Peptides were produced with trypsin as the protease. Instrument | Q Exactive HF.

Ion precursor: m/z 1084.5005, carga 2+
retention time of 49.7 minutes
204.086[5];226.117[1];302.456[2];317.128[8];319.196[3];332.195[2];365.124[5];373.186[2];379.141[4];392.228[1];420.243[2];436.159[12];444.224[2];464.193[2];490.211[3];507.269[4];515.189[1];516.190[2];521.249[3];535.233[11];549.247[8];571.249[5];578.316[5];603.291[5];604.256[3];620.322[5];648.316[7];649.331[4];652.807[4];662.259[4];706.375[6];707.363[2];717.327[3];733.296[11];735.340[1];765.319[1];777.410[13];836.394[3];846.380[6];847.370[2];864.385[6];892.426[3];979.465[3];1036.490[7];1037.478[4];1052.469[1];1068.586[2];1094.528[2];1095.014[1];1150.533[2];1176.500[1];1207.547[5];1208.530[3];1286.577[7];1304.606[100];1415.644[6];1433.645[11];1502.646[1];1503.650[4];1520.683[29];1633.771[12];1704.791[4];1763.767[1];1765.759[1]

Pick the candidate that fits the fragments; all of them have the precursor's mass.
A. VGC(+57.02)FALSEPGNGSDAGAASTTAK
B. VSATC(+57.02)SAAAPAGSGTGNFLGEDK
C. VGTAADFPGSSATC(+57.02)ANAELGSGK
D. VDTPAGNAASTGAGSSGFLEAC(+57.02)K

Option: A; peptide: VGC(+57.02)FALSEPGNGSDAGAASTTAK. Matches (b and y ions) = 24 for A, 1 for B, 0 for C and 0 for D.

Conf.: secure, 99%
Peak identities:
* 1304.606 = y15
* 1520.683 = y17
* 777.410 = y9
* 1633.771 = y18
* 1433.645 = y16
* 535.233 = b5
* 317.128 = b3
* 1036.490 = y12
* 1286.577 = y15-H2O
* 648.316 = b6
* 846.380 = b8-H2O
* 1415.644 = y16-H2O
* 706.375 = y8
* 864.385 = b8
* 578.316 = y6
* 620.322 = a6
* 365.124 = int. GC(+57.02)F
* 1207.547 = y14
* 652.807 = y15²⁺
* 1503.650 = y17-NH3
* 379.141 = int. C(+57.02)FA
* 1704.791 = y19
* 507.269 = y5
* 717.327 = y16²⁺
* 892.426 = y10
* 836.394 = a8
* 319.196 = y3
* 979.465 = y11
* 464.193 = b4
* 332.195 = int. FAL
* 1150.533 = y13
* 420.243 = y4
* 735.340 = b7